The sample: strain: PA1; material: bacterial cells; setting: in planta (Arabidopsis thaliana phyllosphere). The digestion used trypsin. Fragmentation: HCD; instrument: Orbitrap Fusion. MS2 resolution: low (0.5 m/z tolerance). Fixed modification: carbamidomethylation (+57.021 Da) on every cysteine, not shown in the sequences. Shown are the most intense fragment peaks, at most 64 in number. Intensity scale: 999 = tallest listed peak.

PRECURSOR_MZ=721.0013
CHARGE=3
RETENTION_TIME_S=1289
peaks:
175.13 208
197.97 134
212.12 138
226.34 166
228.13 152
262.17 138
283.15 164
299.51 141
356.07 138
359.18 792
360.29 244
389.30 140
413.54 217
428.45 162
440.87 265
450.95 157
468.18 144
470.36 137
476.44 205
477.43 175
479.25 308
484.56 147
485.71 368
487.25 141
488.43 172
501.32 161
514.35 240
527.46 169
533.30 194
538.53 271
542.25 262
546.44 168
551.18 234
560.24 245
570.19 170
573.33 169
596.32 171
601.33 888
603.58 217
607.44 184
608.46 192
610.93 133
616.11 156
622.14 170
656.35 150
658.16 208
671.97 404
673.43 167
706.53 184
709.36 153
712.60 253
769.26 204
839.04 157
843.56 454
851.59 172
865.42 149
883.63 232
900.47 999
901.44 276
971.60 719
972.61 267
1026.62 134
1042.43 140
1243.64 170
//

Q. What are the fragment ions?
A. {"y1 +R": 175.13, "y2 +S": 262.17, "y3 +P": 359.18, "y4 +Q": 487.25, "y5 +N": 601.33, "y8 +GNA": 843.56, "y9 +G": 900.47, "y10 +A": 971.60, "y11 +A": 1042.43, "y13 +NS": 1243.64, "b12++": 560.24, "b3-H2O": 228.13, "y3 13C": 360.29, "y10 13C": 972.61}

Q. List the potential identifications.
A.
1. GSTGADTVQTNSAAGGNANQPSR	0.99